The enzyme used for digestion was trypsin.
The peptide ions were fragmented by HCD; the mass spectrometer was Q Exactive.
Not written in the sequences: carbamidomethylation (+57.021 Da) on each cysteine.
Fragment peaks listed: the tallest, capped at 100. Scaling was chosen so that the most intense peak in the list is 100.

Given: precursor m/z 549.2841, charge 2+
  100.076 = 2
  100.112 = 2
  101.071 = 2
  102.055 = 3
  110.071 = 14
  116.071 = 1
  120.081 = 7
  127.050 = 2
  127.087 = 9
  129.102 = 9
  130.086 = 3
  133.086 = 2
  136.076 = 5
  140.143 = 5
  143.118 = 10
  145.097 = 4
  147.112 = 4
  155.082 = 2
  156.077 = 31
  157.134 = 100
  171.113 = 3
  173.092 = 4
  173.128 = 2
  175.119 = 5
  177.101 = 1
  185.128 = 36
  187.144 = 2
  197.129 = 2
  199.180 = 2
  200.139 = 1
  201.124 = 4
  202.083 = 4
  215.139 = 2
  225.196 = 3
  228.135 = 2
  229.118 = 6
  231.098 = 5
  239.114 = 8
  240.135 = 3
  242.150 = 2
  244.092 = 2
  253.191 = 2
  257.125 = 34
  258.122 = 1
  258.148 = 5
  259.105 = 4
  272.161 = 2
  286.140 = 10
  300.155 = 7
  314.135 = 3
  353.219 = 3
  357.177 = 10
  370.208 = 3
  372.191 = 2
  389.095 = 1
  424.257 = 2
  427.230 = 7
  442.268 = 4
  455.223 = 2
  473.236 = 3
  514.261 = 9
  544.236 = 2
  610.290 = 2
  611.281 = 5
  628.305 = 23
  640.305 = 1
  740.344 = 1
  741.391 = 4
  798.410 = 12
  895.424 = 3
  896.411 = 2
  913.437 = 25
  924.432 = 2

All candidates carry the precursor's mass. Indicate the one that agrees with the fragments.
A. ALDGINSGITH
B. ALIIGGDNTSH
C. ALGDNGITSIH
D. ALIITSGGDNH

Option A: ALDGINSGITH.

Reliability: confident, 99%
Fragment matches: 156.077: y1, 257.125: y2, 370.208: y3, 427.230: y4, 514.261: y5, 628.305: y6, 741.391: y7, 798.410: y8, 913.437: y9, 185.128: b2, 300.155: b3, 357.177: b4, 239.114: y2-H2O, 610.290: y6-H2O, 611.281: y6-NH3, 895.424: y9-H2O, 896.411: y9-NH3, 157.134: a2, 272.161: a3, 143.118: int(GI-CO), 171.113: int(GI), 187.144: int(IT-CO), 197.129: int(IT-H2O), 200.139: int(IN-CO), 201.124: int(LD-CO), 202.083: int(NS), 215.139: int(IT), 228.135: int(IN), 229.118: int(LD), 259.105: int(NSG), 286.140: int(LDG), 110.071: immonium H